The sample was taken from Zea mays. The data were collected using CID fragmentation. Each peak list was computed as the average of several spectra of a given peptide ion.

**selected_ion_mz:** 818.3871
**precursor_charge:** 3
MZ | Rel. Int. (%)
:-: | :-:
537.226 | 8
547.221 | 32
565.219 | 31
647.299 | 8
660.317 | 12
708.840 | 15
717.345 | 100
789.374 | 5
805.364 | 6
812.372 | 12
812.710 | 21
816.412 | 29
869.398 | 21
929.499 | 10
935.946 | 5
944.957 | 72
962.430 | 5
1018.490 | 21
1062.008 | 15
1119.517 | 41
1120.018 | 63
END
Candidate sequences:
- SQDSFPEFVKDEDLVGIEENR (fairly high)
PTMs: none
Monoisotopic mass: 2452.1394 Da
Order not fixed by the main ion series: S4-F5, P6-V9, K10-D13, I17-R21
Explained peaks:
a5 537.226
b5 565.219
y5 660.317
y12 2+ 708.840
y6 717.345
y20 3+ 789.374
p-H2O 3+ 812.372
p-NH3 3+ 812.710
y7 816.412
y8 929.499
y16-H2O 2+ 935.946
y16 2+ 944.957
y18 2+ 1062.008
y19 2+ 1119.517
y19 2+ 13C 1120.018